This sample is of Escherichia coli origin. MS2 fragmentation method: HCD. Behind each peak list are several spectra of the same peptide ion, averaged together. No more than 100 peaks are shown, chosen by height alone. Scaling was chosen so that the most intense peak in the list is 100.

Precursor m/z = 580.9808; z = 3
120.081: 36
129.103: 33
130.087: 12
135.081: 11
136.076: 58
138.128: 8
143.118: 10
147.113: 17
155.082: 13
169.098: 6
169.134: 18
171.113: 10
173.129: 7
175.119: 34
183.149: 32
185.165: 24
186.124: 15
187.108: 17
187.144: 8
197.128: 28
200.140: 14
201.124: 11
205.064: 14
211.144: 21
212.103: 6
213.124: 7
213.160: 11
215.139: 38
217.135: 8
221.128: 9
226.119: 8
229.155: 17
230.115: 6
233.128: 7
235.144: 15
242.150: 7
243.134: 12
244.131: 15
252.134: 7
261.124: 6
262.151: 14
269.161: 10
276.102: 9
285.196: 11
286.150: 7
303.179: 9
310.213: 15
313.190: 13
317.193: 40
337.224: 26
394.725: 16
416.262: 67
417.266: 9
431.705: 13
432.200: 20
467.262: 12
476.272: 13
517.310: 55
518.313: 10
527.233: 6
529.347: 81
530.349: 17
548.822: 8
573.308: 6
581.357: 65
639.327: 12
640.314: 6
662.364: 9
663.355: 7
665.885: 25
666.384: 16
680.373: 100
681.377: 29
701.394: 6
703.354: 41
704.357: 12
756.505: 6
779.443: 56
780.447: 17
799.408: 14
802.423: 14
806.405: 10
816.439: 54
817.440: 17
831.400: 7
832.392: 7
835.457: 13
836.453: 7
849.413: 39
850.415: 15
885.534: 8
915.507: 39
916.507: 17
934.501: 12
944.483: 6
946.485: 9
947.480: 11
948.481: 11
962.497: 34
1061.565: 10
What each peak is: 120.081 [immonium F]; 136.076 [immonium Y]; 175.119 [y1]; 286.150 [y2-NH3]; 303.179 [y2]; 416.262 [y3]; 417.266 [y3 13C]; 517.310 [y4]; 518.313 [y4 13C]; 573.308 [b5-NH3]; 662.364 [y5-H2O]; 680.373 [y5]; 681.377 [y5 13C]; 779.443 [y6]; 780.447 [y6 13C]; 831.400 [b8-H2O]; 832.392 [b8-NH3]; 849.413 [b8]; 850.415 [b8 13C]; 934.501 [a9]; 944.483 [b9-H2O]; 962.497 [b9]; 1061.565 [b10]
Proposed peptide: KFSINSDGIVYTLQR
Match confidence: almost certain, 99%
Not ruled out: none in contention
Mods: none | Theoretical neutral mass: 1739.9206 Da | Intensity explained: 34% | Cleavages seen: 7 of 14